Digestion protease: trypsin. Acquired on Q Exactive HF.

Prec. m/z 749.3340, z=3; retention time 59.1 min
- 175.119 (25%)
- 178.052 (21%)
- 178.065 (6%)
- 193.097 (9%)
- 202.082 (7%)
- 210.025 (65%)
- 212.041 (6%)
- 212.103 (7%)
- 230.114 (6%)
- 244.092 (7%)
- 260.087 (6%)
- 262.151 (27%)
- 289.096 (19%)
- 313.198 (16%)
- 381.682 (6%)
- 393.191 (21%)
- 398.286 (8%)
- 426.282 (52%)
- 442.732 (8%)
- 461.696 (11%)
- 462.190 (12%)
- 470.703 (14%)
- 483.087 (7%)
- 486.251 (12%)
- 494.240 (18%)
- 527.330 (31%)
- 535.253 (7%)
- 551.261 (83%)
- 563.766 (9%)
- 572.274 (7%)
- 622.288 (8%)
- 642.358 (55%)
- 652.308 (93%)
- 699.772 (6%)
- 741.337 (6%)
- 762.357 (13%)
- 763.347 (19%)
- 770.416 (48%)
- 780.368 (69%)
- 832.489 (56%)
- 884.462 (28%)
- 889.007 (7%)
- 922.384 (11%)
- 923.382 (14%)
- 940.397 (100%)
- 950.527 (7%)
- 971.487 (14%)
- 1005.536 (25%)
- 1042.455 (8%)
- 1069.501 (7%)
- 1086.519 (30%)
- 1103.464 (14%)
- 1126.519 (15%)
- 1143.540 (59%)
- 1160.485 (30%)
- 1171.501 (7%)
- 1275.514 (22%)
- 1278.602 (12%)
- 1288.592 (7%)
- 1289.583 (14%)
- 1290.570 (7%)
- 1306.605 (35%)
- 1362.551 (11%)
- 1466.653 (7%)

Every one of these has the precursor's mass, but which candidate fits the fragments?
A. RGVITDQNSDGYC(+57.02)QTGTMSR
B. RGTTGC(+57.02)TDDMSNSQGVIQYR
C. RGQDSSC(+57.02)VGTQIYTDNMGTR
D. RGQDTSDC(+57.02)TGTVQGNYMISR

Select A (RGVITDQNSDGYC(+57.02)QTGTMSR).

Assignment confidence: 0.99
Explained peaks:
175.119 y1
262.151 y2
393.191 y3
494.240 y4
551.261 y5
652.308 y6
780.368 y7
940.397 y8
470.703 y8(2+)
1103.464 y9
1160.485 y10
1275.514 y11
1362.551 y12
313.198 b3
426.282 b4
527.330 b5
642.358 b6
770.416 b7
884.462 b8
442.732 b8(2+)
971.487 b9
486.251 b9(2+)
1086.519 b10
1143.540 b11
572.274 b11(2+)
1306.605 b12
762.357 y7-H2O
763.347 y7-NH3
381.682 y7-H2O(2+)
922.384 y8-H2O
461.696 y8-H2O(2+)
462.190 y8-NH3(2+)
1069.501 b10-NH3
535.253 b10-NH3(2+)
1126.519 b11-NH3
563.766 b11-NH3(2+)
1288.592 b12-H2O
1289.583 b12-NH3
398.286 a4
1278.602 a12
202.082 int(NS)
212.103 int(QT-H2O)
230.114 int(QT)
244.092 int(DQ)
260.087 int(SDG)
289.096 int(C(+57.02)Q)